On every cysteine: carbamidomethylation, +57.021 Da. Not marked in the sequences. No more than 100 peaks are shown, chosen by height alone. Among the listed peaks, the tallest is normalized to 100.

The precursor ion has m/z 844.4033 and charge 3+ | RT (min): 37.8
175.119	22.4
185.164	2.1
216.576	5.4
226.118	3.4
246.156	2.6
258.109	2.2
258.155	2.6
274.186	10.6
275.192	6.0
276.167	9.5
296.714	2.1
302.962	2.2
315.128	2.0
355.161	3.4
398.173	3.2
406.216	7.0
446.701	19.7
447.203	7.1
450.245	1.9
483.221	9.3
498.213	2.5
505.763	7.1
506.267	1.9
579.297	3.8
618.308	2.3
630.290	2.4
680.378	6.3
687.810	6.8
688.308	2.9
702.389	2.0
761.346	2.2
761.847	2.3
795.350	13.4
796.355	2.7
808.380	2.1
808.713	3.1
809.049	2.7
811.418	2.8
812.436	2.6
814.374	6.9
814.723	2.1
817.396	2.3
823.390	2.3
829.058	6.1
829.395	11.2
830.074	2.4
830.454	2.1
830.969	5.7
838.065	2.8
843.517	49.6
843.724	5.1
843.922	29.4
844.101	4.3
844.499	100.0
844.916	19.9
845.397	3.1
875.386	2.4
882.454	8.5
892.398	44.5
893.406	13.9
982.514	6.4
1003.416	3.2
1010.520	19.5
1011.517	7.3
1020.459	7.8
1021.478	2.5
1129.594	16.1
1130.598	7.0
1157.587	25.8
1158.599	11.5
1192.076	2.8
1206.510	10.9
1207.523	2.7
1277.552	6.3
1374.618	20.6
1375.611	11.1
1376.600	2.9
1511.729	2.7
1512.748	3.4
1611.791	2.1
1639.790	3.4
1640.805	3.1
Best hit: AGARPVQMAQFPAGEQPPAEYCR
Reliability: 99%
Competing matches: nothing close
Modifications: only the fixed ones | Monoisotopic mass: 2530.1845 Da | Precursor mass error: +1.4 ppm | Intensity explained: 52% | Protein: WD-repeat protein (FRAAL3617, Q0RJQ2)
Peak annotations: 175.119 y1, 226.118 int. QP, 258.109 int. EQ, 315.128 int. GEQ, 355.161 int. EQP, 398.173 y6(2+), 406.216 b8(2+), 446.701 y7(2+), 447.203 y7(2+) M+1, 483.221 int. PAGEQ, 498.213 y3, 505.763 b10(2+), 506.267 b10(2+) M+1, 579.297 b11(2+), 680.378 b7, 687.810 y12(2+), 688.308 y12(2+) M+1, 761.346 y13(2+), 761.847 y13(2+) M+1, 795.350 y6, 796.355 y6 M+1, 811.418 b8, 875.386 y7-NH3, 882.454 b9, 892.398 y7, 893.406 y7 M+1, 1003.416 y8-NH3, 1010.520 b10, 1011.517 b10 M+1, 1020.459 y8, 1129.594 a11, 1130.598 a11 M+1, 1157.587 b11, 1158.599 b11 M+1, 1206.510 y10, 1207.523 y10 M+1, 1277.552 y11, 1374.618 y12, 1375.611 y12 M+1, 1511.729 b15, 1639.790 b16, 1640.805 b16 M+1

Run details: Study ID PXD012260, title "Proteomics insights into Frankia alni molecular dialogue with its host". The biological material was derived from Frankia alni ACN14a. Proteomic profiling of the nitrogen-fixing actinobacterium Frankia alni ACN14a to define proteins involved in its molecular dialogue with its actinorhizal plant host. Recorded for this sample: strain: ACN14a. The peptides come from proteins digested with trypsin. Instrument = Q Exactive.